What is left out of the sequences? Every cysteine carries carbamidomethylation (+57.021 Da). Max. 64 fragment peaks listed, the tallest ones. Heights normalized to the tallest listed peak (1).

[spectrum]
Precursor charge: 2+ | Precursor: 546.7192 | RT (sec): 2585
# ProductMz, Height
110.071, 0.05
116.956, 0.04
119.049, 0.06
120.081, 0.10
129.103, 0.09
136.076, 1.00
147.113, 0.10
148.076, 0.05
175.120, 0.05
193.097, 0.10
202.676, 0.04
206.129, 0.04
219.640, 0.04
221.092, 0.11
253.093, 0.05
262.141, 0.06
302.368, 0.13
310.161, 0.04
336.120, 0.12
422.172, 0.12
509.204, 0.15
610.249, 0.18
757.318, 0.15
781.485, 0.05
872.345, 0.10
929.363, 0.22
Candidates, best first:
1) YGDFTSCDK: firm, 99%
Mods: only the fixed ones
Matched intensity: 80%
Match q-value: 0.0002
Source protein: Early meiotic induction protein 1 (EMI1, Q04406)
Location: 130-138
Taxon: Saccharomyces cerevisiae
What each peak is: 120.081 = imm(F), 129.103 = y1-H2O, 136.076 = imm(Y), 147.113 = y1, 193.097 = a2, 221.092 = b2, 262.141 = y2, 336.120 = b3, 422.172 = y3, 509.204 = y4, 610.249 = y5, 757.318 = y6, 872.345 = y7, 929.363 = y8

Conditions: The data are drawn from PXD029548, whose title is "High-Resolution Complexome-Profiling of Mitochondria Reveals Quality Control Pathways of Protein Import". The analysed material came from Saccharomyces cerevisiae. The sample: material: isolated mitochondria; extract: digitonin-solubilised protein complexes, blue native gel slice; fraction: gel slice 113. Digestion was done with trypsin. MS used: Orbitrap Exploris 480.